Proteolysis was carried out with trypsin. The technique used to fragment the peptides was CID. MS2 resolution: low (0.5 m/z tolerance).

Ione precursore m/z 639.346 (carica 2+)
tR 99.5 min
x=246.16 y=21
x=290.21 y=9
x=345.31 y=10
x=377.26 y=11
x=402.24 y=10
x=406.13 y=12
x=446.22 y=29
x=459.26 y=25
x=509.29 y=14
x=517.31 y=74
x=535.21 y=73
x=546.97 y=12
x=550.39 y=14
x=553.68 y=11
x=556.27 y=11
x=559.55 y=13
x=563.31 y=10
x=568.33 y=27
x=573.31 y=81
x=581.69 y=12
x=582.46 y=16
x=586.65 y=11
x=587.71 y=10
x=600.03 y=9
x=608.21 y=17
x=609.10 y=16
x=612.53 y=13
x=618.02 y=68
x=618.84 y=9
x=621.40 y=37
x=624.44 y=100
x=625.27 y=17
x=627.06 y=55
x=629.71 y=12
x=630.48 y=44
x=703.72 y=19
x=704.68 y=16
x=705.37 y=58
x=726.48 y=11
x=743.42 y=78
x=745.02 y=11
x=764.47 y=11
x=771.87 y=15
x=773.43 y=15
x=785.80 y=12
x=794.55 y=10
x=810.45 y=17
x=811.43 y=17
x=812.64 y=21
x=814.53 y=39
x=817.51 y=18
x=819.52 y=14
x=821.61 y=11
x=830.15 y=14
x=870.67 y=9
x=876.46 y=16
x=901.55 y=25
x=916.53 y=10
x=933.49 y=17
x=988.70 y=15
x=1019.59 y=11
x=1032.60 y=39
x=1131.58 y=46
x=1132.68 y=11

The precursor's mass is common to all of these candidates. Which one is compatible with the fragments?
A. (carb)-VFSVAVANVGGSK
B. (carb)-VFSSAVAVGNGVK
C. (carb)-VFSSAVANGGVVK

Candidate C.

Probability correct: 90%
Marked peaks:
ion	m/z
y_2	246.16
b_2	290.21
y_3	345.31
b_3	377.26
y_4	402.24
b_4-H2O	446.22
y_5	459.26
b_5-H2O	517.31
b_5	535.21
y_6-NH3	556.27
y_12++	568.33
y_6	573.31
p-H2O++	630.48
b_7	705.37
y_8	743.42
y_9	814.53
b_8	819.52
b_9	876.46
y_10	901.55
b_10	933.49
b_11	1032.60
b_12	1131.58
b_12 M+1	1132.68